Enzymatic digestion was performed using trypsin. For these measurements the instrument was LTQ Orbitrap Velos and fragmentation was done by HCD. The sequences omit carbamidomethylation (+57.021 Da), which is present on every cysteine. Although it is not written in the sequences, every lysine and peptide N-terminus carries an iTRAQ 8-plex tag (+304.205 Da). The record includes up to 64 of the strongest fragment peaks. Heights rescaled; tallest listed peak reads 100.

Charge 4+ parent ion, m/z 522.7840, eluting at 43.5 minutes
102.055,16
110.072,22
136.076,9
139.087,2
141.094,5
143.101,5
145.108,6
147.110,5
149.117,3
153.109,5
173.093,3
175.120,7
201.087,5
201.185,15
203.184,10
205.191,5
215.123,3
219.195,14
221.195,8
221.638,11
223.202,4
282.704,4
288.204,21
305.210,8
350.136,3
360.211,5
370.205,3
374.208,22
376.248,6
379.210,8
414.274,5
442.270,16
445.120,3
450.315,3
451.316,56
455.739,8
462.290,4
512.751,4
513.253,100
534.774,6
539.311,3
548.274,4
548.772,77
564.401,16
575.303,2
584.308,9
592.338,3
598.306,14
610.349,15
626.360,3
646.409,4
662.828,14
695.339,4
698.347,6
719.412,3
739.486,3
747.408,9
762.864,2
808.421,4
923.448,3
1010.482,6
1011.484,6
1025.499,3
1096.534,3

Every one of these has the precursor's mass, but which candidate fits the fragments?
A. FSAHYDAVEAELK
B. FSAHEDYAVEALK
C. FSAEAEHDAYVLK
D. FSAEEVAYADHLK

Result: A, FSAHYDAVEAELK.

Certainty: 0.99
Annotation:
mz,ion
451.316,y1
564.401,y2
282.704,y2^2
539.311,b2
610.349,b3
747.408,b4
374.208,b4^2
455.739,b5^2
1025.499,b6
513.253,b6^2
1096.534,b7
548.772,b7^2
598.306,b8^2
662.828,b9^2
698.347,b10^2
762.864,b11^2
592.338,b3-18
719.412,a4
173.093,int. EA-28
201.087,int. EA
350.136,int. YDA
102.055,Imm-E
110.072,Imm-H
136.076,Imm-Y
305.210,cleaved tag